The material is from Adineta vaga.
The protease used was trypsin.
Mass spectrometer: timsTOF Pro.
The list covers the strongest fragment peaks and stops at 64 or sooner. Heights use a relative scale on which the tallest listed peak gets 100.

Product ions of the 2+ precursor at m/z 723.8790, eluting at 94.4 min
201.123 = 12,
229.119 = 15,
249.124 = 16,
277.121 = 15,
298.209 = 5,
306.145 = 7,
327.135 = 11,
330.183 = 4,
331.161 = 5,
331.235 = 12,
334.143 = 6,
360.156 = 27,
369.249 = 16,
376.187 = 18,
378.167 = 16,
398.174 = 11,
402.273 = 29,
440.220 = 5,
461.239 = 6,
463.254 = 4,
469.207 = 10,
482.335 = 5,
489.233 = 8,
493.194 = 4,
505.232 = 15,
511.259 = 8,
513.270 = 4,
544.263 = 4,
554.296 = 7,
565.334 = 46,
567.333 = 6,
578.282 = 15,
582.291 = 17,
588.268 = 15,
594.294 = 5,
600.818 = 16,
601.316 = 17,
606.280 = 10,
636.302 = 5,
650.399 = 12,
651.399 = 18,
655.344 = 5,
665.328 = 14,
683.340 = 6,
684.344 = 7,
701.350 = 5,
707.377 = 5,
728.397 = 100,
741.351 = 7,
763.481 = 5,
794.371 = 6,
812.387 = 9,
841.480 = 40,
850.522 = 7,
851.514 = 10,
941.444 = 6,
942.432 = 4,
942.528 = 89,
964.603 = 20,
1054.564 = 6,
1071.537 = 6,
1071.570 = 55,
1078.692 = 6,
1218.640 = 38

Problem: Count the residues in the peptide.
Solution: It has 12 residues.

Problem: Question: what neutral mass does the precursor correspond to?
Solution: 1445.743 Da; that is (m/z − 1.00728) times 2.

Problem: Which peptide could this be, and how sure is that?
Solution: {"DIFETIYYAALK": "99%"}

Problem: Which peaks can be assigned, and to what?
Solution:
201.123 a(2)
229.119 b(2)
306.145 int(YAA)
327.135 int(YY)
331.235 y(3)
360.156 int(FET-18)
376.187 b(3)
378.167 int(FET)
398.174 int(YYA)
402.273 y(4)
440.220 int(IYY)
463.254 y(8)-17(2+)
469.207 int(YYAA)
505.232 b(4)
511.259 int(IYYA)
565.334 y(5)
578.282 a(5)
588.268 b(5)-18
600.818 y(10)-18(2+)
601.316 y(10)-17(2+)
606.280 b(5)
701.350 b(6)-18
728.397 y(6)
841.480 y(7)
942.528 y(8)
1071.570 y(9)
1218.640 y(10)
Looks chimeric with: ALLAILSIPLPAPR (2+, m/z 722.97): b(4) 369.249, b(5) 482.335, y(6) 650.399, y(7) 763.481